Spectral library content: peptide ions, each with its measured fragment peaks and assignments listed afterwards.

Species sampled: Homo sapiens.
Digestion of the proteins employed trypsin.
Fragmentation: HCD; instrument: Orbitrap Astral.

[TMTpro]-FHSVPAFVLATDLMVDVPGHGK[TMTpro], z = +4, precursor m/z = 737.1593
110.07 24 immonium H
120.08 12 immonium F
141.10 15 internal PA-CO
169.10 48 internal PA
288.12 12 internal ATD
288.17 14
295.17 28 b2^2
316.16 49 internal PAF
323.20 18 y3^2
324.69 10
329.68 63 b3-H2O^2
330.17 22
338.69 37 b3^2
346.14 10 internal MVD
374.23 14
379.22 33 b4-H2O^2
387.24 18
388.22 34 b4^2
400.24 32 y5^2
401.20 17 internal LATD
415.23 18 y9^3
449.77 13 y6^2
451.32 10 y1
452.28 33 b1
472.27 44 b6^2
508.34 43 y2
531.81 26
545.80 31 b7^2
589.34 19 b2
595.34 22 b8^2
645.40 20 y3
658.36 19 b3-H2O
676.37 32 b3
702.42 12 y4
747.45 14 a4
757.43 20 y19^3
775.44 53 b4
799.47 100 y5
1013.57 14 y7
1112.63 9 y8
Probability: 99%

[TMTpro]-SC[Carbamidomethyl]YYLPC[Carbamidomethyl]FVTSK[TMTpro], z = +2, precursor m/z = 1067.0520
159.09 41
168.07 18
230.17 57
233.19 16
323.22 25
392.25 17 b1
451.32 22 y1
460.23 18
505.33 22
538.35 30 y2
552.28 59 b2
558.30 18
605.27 17 internal PC[Carbamidomethyl]FVT
624.31 17
639.40 63 y3
687.34 28 a3
690.80 38
706.40 21
715.34 41 b3
738.46 18 y4
753.88 23
764.45 18
850.40 16 a4
878.40 86 b4
886.44 32
909.45 17
938.48 19
963.50 14
991.48 100 b5
999.78 26
1059.83 18
1062.28 26
1099.59 27
1124.61 16 y7-H2O
1142.62 37 y7
1158.54 21
1395.71 17
1403.17 19
1429.48 16
1468.70 21
Probability: 99%

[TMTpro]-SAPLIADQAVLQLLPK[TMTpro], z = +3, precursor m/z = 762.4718
120.05 19
187.07 7
197.13 10
214.15 7
230.11 10
230.17 10
242.15 12
244.09 9
300.16 10 internal IAD
302.67 7
305.21 11 intact tag
315.13 20 internal ADQ
355.23 10 internal LQL
376.69 16
386.16 7 internal ADQA
388.29 8
393.75 44
429.27 39
451.32 21 y1
452.28 7 internal QLLP
463.28 19 b2
486.79 13
492.76 10
548.37 100 y2
550.82 7
586.33 48
612.31 11
613.33 8
635.87 6
661.45 14 y3
673.42 52 b4
713.36 13
770.38 45
786.50 31 b5
813.48 9
857.54 13 b6
883.46 22
972.57 8 b7
984.51 10
1112.57 12
Probability: 99%